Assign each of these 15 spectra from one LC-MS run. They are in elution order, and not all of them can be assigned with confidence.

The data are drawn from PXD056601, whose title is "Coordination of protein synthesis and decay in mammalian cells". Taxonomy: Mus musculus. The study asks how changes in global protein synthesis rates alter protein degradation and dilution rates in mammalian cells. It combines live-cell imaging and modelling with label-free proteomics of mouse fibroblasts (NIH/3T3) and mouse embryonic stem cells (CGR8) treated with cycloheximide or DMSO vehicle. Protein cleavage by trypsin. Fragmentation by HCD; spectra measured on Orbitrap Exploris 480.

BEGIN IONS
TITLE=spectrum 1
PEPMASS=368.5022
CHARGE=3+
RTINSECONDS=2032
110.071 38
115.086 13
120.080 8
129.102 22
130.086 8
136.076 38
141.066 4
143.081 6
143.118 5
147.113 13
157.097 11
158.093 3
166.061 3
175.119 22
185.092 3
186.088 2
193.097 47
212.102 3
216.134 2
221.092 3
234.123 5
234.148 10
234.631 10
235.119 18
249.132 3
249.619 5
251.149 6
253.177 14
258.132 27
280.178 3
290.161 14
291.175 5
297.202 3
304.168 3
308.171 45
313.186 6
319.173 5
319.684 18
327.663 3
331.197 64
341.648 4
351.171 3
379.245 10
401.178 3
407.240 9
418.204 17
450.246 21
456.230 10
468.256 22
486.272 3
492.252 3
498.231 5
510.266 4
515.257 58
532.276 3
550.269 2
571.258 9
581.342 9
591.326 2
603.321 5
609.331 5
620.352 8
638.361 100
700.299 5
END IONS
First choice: AANFEN[Deamidated]HSGR (confidence 65%)
Observed mass: 1102.485 Da
Ion assignments:
immonium H 110.071
y1 175.119
a2 115.086
y4 456.230
y5 571.258
immonium F 120.080
b2 143.081
y3 319.173
y6 700.299
y6-18(2+) 341.648
y1-17 158.093

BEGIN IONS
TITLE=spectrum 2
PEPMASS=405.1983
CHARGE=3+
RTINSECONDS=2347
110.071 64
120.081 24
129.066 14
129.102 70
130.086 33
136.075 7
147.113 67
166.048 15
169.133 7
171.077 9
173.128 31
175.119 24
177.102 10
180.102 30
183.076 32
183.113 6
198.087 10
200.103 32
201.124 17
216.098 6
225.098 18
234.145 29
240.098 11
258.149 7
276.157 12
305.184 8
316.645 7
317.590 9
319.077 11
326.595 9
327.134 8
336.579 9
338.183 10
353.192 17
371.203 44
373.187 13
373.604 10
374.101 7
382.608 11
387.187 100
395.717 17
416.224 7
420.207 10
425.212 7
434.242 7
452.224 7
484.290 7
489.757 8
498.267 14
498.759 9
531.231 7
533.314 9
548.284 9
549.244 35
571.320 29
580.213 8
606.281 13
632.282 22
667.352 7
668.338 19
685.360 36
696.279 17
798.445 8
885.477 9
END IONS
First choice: EKSEASSEFAK at M+1 (confidence 65%); else EKM[Oxidation]VTSSEASK at M+1 (confidence 30%)
Observed mass: 1212.573 Da (M+1 peak)
Ion assignments for the first candidate:
y1-18 129.102
y1 147.113
y1-17 130.086
immonium F 120.081
b6 632.282
y6 668.338
y2-17 201.124
b2 258.149
b6(2+) 316.645
y3(2+) 183.113

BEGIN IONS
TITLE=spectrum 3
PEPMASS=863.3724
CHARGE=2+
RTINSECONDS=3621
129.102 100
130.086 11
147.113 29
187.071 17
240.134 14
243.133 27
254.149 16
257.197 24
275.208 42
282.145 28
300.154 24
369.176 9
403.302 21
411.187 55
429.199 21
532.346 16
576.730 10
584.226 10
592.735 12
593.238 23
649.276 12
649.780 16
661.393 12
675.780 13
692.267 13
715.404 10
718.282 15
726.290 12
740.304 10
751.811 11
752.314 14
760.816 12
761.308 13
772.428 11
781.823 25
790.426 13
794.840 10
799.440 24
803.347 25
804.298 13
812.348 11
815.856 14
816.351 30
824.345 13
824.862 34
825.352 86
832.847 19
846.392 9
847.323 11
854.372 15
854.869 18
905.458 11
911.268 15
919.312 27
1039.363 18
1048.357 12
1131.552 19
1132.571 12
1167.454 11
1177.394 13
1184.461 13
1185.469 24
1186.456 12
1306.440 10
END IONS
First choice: EGLELPEDEEEKKK with an iron(III) ion in place of three protons (+52.911 Da) (unlocalised) (confidence 90%)
Observed mass: 1724.730 Da
Ion assignments:
y1-18 129.102
b4-18 411.187
y2 275.208
y1 147.113
b3-18 282.145
y2-18 257.197
b3 300.154
y3 403.302
b4 429.199
precursor-18(2+)+i 854.869
b2 187.071
y10(2+)+i 649.780
y4 532.346
precursor-18(2+) 854.372
y6 790.426
y9 1184.461
y5 661.393
y10(2+) 649.276
y9(2+) 592.735
y1-17 130.086
y7 905.458
y6-18 772.428
y9-17(2+) 584.226

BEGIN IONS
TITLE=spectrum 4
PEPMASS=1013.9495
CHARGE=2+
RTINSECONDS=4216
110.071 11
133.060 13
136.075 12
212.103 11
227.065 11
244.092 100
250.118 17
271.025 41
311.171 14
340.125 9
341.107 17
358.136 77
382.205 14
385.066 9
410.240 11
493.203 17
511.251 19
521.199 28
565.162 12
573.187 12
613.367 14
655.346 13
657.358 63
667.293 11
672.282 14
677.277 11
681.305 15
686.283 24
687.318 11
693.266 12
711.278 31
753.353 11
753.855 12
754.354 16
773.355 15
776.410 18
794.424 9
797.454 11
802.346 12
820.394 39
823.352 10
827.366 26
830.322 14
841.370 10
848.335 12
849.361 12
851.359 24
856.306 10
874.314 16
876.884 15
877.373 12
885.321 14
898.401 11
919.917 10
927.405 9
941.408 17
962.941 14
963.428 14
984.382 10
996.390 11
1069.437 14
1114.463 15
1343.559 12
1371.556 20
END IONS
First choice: unknown
Observed mass: 2025.884 Da

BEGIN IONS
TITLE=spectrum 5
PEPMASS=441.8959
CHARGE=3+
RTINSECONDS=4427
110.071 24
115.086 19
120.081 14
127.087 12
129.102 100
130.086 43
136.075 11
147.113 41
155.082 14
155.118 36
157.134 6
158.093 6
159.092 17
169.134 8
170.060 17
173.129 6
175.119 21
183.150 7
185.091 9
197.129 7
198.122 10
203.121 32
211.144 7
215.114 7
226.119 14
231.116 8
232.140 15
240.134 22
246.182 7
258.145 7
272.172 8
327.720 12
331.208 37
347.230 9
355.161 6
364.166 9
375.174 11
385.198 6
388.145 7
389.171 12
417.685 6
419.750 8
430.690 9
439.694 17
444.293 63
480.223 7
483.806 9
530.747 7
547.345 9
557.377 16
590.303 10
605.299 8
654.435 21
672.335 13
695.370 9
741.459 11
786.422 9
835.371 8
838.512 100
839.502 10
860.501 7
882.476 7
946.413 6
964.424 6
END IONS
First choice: PQEMGPHTVTVK (confidence 99%)
Molecular formula: C57H94N16O18S
Backbone bonds with an ion: 7 of 11
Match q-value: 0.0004
Taxon: Mus musculus
Observed mass: 1322.666 Da
Order taken from the database: P1-Q2, M4-H7
Ion assignments:
y1-18 129.102
y1-17 130.086
y1 147.113
immonium H 110.071
b8(2+) 439.694
b2 226.119
b7(2+) 389.171
a2 198.122
y5 547.345
y3 347.230
b8-18(2+) 430.690
y11-17(2+) 605.299
b10-18(2+) 530.747
y2 246.182
b9-18(2+) 480.223
b3 355.161

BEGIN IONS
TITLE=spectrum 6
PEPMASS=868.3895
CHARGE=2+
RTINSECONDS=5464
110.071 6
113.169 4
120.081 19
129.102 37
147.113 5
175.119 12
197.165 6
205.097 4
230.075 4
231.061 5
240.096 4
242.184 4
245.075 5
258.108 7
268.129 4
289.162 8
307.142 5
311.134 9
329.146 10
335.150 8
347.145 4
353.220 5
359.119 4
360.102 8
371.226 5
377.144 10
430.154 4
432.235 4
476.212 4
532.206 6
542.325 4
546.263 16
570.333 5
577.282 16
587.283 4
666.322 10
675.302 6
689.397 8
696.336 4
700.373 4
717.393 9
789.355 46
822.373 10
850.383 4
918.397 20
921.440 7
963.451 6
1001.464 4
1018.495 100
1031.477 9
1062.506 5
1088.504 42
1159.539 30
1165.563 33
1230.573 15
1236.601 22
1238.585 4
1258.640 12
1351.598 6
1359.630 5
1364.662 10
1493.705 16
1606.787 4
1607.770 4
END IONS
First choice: FGGDEAAGLEPDLEC[Carbamidomethyl]R (confidence 90%)
Molecular formula: C72H110N20O28S
Backbone bonds with an ion: 11 of 15
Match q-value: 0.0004
Taxon: Mus musculus
Observed mass: 1734.764 Da
Order taken from the database: F1-G2, G3-D4, P11-D12, L13-E14
Ion assignments:
y6 789.355
y9 1088.504
y10 1159.539
y7 918.397
immonium F 120.081
y4 577.282
y11 1230.573
y1 175.119
internal-EAAG 329.146
b4 377.144
y8 1031.477
y2 335.150
y12 1359.630
b2 205.097
internal-GGD 230.075
internal-GGDE 359.119

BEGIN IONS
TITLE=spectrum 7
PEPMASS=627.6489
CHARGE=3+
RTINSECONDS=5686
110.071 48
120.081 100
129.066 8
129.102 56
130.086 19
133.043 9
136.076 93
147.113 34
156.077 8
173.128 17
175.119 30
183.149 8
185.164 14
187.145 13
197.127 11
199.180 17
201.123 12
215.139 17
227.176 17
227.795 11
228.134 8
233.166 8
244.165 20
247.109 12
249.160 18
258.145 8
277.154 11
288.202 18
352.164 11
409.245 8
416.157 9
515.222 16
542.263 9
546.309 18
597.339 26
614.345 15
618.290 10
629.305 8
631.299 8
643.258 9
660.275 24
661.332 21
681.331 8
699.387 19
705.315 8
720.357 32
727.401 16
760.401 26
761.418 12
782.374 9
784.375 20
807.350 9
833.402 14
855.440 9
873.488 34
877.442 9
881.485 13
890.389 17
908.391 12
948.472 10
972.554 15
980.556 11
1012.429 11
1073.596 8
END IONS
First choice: C[Carbamidomethyl]KENGAFTVLVDHYVK at M+1 (confidence 99%)
Molecular formula: C84H130N22O25S
Backbone bonds with an ion: 9 of 15
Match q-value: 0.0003
Taxon: Mus musculus
Observed mass: 1879.925 Da (M+1 peak)
Order taken from the database: C1-A6, Y14-V15
Ion assignments:
immonium F 120.081
immonium Y 136.076
y1-18 129.102
immonium H 110.071
y1 147.113
y7 873.488
y6 760.401
b6 660.275
y5 661.332
y1-17 130.086
y4 546.309
b8-18 890.389
internal-TV-28 173.128
internal-VDHY 515.222
y8 972.554
b8 908.391
internal-TV 201.123
internal-VDH 352.164
a1 133.043
b7 807.350
internal-DHY 416.157
b6-17 643.258
y9 1073.596
y3 409.245
internal-KE 258.145
internal-GA 129.066

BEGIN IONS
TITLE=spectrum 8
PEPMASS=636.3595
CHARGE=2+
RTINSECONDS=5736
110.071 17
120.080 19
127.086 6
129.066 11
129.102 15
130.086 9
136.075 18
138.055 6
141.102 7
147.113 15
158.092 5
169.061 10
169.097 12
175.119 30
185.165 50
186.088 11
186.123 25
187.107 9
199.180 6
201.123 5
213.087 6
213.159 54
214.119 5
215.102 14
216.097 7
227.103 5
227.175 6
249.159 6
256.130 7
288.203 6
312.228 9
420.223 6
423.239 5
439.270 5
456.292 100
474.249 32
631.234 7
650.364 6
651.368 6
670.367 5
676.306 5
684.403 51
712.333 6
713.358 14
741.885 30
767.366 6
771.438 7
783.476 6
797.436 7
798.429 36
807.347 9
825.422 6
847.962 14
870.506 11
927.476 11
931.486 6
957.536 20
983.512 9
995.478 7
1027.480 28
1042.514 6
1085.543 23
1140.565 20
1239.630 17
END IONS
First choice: VDVSSVPAEVLR at M+1 (confidence 90%)
Molecular formula: C55H95N15O19
Backbone bonds with an ion: 7 of 11
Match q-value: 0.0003
Taxon: Mus musculus
Observed mass: 1270.704 Da (M+1 peak)
Order taken from the database: V1-D2, P7-V10
Ion assignments:
y6 684.403
y1 175.119
y9 957.536
b2 215.102
y8 870.506
a2 187.107
b10 983.512
y2 288.203
y7 783.476
y1-17 158.092

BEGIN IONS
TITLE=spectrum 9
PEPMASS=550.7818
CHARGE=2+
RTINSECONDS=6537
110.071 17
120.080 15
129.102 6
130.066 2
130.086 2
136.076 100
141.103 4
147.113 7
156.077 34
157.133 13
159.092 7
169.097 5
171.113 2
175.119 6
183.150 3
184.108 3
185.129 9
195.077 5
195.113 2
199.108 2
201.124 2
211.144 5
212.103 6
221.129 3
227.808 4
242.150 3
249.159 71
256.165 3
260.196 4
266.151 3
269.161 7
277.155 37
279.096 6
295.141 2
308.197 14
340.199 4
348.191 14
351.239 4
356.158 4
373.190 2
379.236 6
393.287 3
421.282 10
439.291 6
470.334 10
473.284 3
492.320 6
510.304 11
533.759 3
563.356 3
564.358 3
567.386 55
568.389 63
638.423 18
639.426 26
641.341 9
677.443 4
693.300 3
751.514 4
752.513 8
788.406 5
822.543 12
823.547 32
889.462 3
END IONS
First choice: NPTFMGLALH (confidence 95%)
Molecular formula: C50H77N13O13S
Backbone bonds with an ion: 7 of 9
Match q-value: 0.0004
Taxon: Mus musculus
Observed mass: 1099.549 Da
Order taken from the database: N1-P2, G6-L7
Ion assignments:
y1 156.077
immonium H 110.071
immonium F 120.080
y5 510.304
y6 641.341
y2 269.161
b2 212.103
b2-17 195.077
y7 788.406
y3 340.199
y8 889.462
a2 184.108
b3-18 295.141

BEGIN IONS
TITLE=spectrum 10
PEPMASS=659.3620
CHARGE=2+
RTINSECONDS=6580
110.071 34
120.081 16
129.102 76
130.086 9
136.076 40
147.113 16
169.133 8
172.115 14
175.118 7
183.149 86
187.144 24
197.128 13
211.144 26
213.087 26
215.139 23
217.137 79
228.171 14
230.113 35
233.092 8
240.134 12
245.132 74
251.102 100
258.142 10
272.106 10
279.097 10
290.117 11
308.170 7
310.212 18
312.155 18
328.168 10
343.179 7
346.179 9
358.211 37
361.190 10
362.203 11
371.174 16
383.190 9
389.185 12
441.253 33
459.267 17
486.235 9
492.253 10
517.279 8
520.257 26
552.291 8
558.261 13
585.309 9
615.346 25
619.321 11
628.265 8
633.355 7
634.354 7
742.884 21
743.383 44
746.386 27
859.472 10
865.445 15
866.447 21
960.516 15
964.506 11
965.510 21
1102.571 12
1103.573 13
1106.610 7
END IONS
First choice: MLITIMGTVKPN (confidence 99%)
Molecular formula: C58H104N14O16S2
Backbone bonds with an ion: 7 of 11
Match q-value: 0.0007
Taxon: Mus musculus
Observed mass: 1316.709 Da
Order taken from the database: M1-L2, G7-V9, P11-N12
Ion assignments:
a2 217.137
b2 245.132
b3 358.211
y2 230.113
b4-18 441.253
y7 746.386
y2-17 213.087
y6 615.346
b4 459.267
b9 960.516
internal-MGTV 389.185
internal-MGT 290.117
y8 859.472
internal-MGT-18 272.106
internal-TIM-18 328.168
internal-TIM 346.179

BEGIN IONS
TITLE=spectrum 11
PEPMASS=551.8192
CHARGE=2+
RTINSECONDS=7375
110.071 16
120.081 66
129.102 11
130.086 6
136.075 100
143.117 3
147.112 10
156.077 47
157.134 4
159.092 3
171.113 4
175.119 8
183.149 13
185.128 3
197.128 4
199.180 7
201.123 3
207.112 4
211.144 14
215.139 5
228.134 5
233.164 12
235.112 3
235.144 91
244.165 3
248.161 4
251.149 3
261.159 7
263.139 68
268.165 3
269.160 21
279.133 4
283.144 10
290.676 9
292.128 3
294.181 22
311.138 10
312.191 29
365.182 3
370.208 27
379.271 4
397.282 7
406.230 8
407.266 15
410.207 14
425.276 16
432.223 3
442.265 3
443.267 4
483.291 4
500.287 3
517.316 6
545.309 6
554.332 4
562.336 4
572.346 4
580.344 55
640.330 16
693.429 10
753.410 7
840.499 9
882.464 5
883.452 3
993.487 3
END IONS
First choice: VYFLPITLH (confidence 99%)
Molecular formula: C56H83N11O12
Backbone bonds with an ion: 7 of 8
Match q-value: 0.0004
Taxon: Mus musculus
Observed mass: 1101.624 Da
Order taken from the database: V1-Y2
Ion assignments:
immonium Y 136.075
a2 235.144
b2 263.139
immonium F 120.081
y5 580.344
y1 156.077
internal-PIT 312.191
y3 370.208
internal-PIT-18 294.181
y2 269.160
internal-LPIT 425.276
immonium H 110.071
internal-LP 211.144
b3 410.207
internal-LP-28 183.149
internal-FL-28 233.164
internal-YF-28 283.144
y6 693.429
internal-YF 311.138
y5(2+) 290.676
y7 840.499
internal-FL 261.159
internal-IT 215.139
y5-18 562.336
y4 483.291
internal-IT-18 197.128
y2-18 251.149

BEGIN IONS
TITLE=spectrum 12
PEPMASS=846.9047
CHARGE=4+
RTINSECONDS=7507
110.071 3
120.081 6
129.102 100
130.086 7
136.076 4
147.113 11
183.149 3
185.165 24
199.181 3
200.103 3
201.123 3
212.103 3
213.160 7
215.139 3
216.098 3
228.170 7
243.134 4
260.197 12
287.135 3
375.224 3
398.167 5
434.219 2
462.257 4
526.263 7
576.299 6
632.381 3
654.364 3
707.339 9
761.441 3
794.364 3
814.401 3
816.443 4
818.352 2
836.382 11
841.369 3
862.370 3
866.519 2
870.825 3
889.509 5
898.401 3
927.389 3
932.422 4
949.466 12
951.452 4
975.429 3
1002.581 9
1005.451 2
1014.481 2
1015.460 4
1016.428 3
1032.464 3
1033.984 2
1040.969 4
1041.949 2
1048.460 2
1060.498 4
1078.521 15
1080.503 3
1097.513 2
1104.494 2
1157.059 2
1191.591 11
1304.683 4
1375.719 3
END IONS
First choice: IVKPNGEKPDEFESGISQALLELEM[Oxidation]NSDLK plus a calcium ion in place of two protons (+37.947 Da), site not determined (confidence 35%)
Observed mass: 3383.590 Da
Ion assignments:
y1-18 129.102
a2 185.165
y2 260.197
y1 147.113
b2 213.160
internal-PNGEK 526.263
y1-17 130.086
y5 576.299
immonium F 120.081
internal-PNGE 398.167
y27(3+) 1015.460
y4 462.257
y17(2+) 951.452
b15(2+) 814.401
y3 375.224
internal-SQA 287.135
y19-18(2+) 1080.503
b8 866.519

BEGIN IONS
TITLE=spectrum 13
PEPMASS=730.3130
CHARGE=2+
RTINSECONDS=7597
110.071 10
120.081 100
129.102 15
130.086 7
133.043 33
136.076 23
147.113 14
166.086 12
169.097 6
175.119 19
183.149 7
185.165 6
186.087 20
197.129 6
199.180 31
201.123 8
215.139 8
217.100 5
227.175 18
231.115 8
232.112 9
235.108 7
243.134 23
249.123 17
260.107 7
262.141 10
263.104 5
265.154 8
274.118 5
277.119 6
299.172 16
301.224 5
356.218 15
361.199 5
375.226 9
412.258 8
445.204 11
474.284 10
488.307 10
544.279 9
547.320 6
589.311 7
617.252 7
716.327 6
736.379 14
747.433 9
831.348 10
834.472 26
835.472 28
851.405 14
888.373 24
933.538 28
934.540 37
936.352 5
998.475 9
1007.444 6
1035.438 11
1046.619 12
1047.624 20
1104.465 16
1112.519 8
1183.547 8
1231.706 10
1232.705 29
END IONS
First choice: VPAFEGDDGFC[Carbamidomethyl]VF (confidence 95%)
Molecular formula: C67H90N14O21S
Backbone bonds with an ion: 8 of 12
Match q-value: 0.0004
Taxon: Mus musculus
Observed mass: 1458.611 Da
Order taken from the database: V1-P2, A3-E5, G6-D7
Ion assignments:
immonium F 120.081
immonium C(cam) 133.043
b9 888.373
y1 166.086
b10 1035.438
b8 831.348
b5 544.279
y2 265.154
internal-PAFEGD 617.252
b7 716.327
b2 197.129
a10 1007.444

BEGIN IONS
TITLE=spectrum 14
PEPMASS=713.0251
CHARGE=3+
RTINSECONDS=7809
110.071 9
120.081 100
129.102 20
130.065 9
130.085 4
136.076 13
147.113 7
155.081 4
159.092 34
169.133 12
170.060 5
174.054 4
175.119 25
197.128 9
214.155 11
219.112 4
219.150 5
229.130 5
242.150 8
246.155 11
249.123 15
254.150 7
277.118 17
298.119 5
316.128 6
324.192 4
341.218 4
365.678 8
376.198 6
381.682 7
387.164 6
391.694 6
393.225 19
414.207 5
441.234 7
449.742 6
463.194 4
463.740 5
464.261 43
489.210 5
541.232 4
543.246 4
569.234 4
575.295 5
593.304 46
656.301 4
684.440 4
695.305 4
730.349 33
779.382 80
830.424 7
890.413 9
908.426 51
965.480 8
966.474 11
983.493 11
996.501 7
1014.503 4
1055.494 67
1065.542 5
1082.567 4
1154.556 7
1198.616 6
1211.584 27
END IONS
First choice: QIVW[Dioxidation]NGPVGVFEWEAFAR (confidence 85%)
Molecular formula: C101H141N25O27
Backbone bonds with an ion: 13 of 17
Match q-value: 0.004
Taxon: Mus musculus
Observed mass: 2136.053 Da
Order taken from the database: Q1-I2, W4-G6, P7-V8
Ion assignments:
immonium F 120.081
y6 779.382
y8 1055.494
y7 908.426
y5 593.304
y4 464.261
immonium W 159.092
b6 730.349
y10 1211.584
y1 175.119
y3 393.225
internal-FE 277.118
internal-FE-28 249.123
internal-PV-28 169.133
b9 983.493
b9-17 966.474
y2 246.155
a2 214.155
internal-PV 197.128
y7-18 890.413
b9-18 965.480
b2 242.150
y6-17(2+) 381.682
y9 1154.556
internal-GPV 254.150
y3-17 376.198
internal-WEA 387.164
internal-EW 316.128
internal-VW[Dioxidation]NG 489.210
b10-17 1065.542
y5-18 575.295
y2-17 229.130
internal-EW-18 298.119
b3 341.218
b5-17 656.301
b10 1082.567
internal-FEW 463.194
internal-GP 155.081
b3-17 324.192
internal-AF 219.112

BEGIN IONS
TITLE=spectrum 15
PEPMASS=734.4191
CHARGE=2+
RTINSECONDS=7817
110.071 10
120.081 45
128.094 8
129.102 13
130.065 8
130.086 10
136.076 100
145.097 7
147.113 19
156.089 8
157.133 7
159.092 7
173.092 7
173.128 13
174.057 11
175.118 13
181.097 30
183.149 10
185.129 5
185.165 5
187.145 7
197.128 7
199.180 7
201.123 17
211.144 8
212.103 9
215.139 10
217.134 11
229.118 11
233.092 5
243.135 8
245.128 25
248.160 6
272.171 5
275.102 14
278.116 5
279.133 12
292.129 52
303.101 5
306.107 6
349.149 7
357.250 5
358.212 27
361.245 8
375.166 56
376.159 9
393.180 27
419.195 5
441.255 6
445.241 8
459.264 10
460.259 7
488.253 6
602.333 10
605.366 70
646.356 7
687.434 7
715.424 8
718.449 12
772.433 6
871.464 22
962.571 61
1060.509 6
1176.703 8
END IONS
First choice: YQTIPFLPFLTK (confidence 99%)
Molecular formula: C74H110N14O17
Backbone bonds with an ion: 8 of 11
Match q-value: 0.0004
Taxon: Mus musculus
Observed mass: 1466.824 Da
Order taken from the database: Y1-Q2, P5-F6, P8-F9
Ion assignments:
immonium Y 136.076
y5 605.366
y8 962.571
b3-18 375.166
b2 292.129
immonium F 120.081
b3 393.180
internal-IPF 358.212
internal-PF 245.128
y1 147.113
b2-17 275.102
y1-18 129.102
y6 718.449
internal-PF-28 217.134
internal-IP-28 183.149
internal-TI 215.139
internal-PFLPF 602.333
y1-17 130.086
y10 1176.703
y3 361.245
internal-IP 211.144
internal-TI-18 197.128
internal-TI-28 187.145
b4-18 488.253
y2 248.160